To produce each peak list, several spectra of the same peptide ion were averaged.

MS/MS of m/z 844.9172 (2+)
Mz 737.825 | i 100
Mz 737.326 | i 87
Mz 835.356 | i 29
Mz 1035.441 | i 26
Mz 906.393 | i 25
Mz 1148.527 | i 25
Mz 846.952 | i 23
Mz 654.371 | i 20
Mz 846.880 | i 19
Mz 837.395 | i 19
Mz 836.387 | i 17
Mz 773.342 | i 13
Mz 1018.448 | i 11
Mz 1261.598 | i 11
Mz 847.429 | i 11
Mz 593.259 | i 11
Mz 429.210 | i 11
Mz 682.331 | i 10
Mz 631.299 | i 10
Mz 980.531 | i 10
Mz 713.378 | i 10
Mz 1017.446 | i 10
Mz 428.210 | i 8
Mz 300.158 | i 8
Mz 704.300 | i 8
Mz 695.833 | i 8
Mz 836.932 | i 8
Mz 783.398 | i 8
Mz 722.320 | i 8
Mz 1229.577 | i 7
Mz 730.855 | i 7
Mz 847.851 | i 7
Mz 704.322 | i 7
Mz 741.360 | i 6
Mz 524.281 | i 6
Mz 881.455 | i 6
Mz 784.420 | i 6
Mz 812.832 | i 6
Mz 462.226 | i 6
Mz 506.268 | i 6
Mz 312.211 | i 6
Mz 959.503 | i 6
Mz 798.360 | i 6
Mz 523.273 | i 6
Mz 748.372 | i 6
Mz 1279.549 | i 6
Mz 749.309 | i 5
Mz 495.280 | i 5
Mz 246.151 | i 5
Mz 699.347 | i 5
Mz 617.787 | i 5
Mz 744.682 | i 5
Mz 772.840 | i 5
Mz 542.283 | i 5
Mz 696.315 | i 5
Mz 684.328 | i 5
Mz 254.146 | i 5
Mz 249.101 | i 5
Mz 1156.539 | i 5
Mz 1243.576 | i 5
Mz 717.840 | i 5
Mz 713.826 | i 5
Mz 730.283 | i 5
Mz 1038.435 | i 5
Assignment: EVAQLLEANQDMTAR (99%)
Modifications: none
Molecular formula: C69H117N21O26S
Calculated monoisotopic mass: 1687.8199 Da
Residues whose order the peaks leave open: E1-V2, N9-Q10, D11-T13, A14-R15
Peak identities:
- y2, 246.151
- b3, 300.158
- b4, 428.210
- b5-H2O, 523.273
- b5-NH3, 524.281
- y5, 593.259
- y11²⁺, 631.299
- b6, 654.371
- y6-NH3, 704.300
- y13-NH3²⁺, 722.320
- y13²⁺, 730.855
- b7, 783.398
- y7, 835.356
- precursor-NH3²⁺, 836.387
- b8-NH3, 837.395
- y8, 906.393
- y9-H2O, 1017.446
- y9-H2O 13C, 1018.448
- y9, 1035.441
- y10, 1148.527
- y11-H2O, 1243.576
- y11, 1261.598

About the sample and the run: organism=Zea mays. Fragmentation technique: CID.